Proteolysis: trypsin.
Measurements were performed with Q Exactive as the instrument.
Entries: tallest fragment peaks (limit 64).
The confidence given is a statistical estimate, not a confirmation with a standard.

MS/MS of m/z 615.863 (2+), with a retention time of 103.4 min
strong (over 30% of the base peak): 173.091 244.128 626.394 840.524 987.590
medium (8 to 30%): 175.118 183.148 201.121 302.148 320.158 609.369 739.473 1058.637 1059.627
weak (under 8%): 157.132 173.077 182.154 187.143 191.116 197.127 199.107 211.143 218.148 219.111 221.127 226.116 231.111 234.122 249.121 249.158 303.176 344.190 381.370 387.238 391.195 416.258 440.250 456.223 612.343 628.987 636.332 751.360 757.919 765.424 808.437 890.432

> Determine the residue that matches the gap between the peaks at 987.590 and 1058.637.
The gap comes to 71.047. The residue that fits is alanine (A), residue mass 71.037.

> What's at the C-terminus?
Arginine (R)

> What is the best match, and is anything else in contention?
TAAFTLPLLQR, 0.99

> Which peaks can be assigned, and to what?
626.394: y(5); 840.524: y(7); 173.091: b(2); 244.128: b(3); 987.590: y(8); 739.473: y(6); 1058.637: y(9); 175.118: y(1); 302.148: int. AFT-H2O; 320.158: int. AFT; 183.148: int. LP-CO; 609.369: y(5)-NH3; 191.116: int. AF-CO; 219.111: int. AF; 211.143: int. LP; 231.111: int. FT-H2O; 221.127: int. FT-CO; 303.176: y(2); 249.121: int. FT; 391.195: b(4); 416.258: y(3); 226.116: b(3)-H2O